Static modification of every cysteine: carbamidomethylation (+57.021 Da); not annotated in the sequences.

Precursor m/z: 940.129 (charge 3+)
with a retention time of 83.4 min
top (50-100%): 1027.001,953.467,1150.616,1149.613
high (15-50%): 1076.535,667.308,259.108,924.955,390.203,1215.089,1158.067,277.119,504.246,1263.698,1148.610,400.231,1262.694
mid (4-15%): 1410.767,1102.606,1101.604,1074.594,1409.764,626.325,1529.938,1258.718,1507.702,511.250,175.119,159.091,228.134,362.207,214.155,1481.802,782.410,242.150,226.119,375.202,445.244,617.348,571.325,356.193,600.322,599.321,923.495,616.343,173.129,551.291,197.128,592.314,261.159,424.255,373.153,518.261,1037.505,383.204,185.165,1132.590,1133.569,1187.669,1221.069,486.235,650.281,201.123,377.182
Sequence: [+42.0106]-SFLNYVFGPNLYMEYRGVPEPQR
Confidence in the match: near certain
PTMs: acetylation on the N-terminus
Formula: C131H188N32O36S
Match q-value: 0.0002
Protein match: GH07444p (Dmel\CG1309, Q9VZF1)
Protein positions: 2-24
Taxon: Drosophila melanogaster
Assigned peaks: 175.12 (y1); 197.13 (internal-VP); 226.12 (internal-PQ); 228.13 (internal-LN); 259.11 (b2-18); 261.16 (internal-FL); 277.12 (b2); 362.21 (a3); 375.20 (internal-FLN); 377.18 (internal-NYV); 383.20 (y3-17); 390.20 (b3); 400.23 (y3); 486.24 (b4-18); 504.25 (b4); 551.29 (y9^2); 626.33 (y5); 650.28 (b5-17); 667.31 (b5); 782.41 (y7); 924.96 (y15^2); 953.47 (y16^2); 1027.00 (y17^2); 1076.54 (y18^2); 1158.07 (y19^2); 1215.09 (y20^2); 1507.70 (y12-17)

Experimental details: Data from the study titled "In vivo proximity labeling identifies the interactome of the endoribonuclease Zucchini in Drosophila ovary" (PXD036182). Source organism: Drosophila melanogaster. The digesting enzyme was trypsin. Note that the data were acquired on Orbitrap Eclipse with HCD fragmentation.